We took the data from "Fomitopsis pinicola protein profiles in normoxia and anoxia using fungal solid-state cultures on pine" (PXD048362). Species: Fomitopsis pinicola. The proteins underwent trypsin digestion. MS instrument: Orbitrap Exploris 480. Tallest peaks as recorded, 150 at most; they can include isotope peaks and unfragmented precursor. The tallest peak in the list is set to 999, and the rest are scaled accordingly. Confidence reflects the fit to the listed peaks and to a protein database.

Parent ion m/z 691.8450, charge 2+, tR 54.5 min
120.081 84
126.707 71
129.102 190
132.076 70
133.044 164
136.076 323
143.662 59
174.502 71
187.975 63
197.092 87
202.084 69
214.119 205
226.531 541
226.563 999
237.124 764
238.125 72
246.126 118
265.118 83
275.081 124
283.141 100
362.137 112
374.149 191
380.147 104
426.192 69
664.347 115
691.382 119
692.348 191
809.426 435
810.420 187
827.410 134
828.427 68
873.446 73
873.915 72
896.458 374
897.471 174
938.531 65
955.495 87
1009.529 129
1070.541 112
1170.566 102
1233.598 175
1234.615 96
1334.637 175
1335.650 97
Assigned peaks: 129.10 -> y1-H2O; 133.04 -> immonium C(cam); 136.08 -> immonium Y; 197.09 -> b2-NH3; 214.12 -> b2; 374.15 -> b3; 809.43 -> y7; 896.46 -> y8; 1009.53 -> y9
Leading candidate: VNC[Carbamidomethyl]LSPGYMLTK (confidence 0.90)
Modifications: carbamidomethylation on C3
Molecular formula: C60H99N15O18S2
Calculated mass: 1381.6734 Da
Precursor mass error: +1.5 ppm
Bond coverage: 4 of 11
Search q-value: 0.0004
Observed mass: 1381.675 Da
Apparently also in the isolation window: TYDVM[Oxidation]ITYDKYYQTPR [z=3] - 265.12 -> b2; 380.15 -> b3; 664.35 -> y5; 827.41 -> y6; 955.50 -> y7; 1233.60 -> y9; 1334.64 -> y10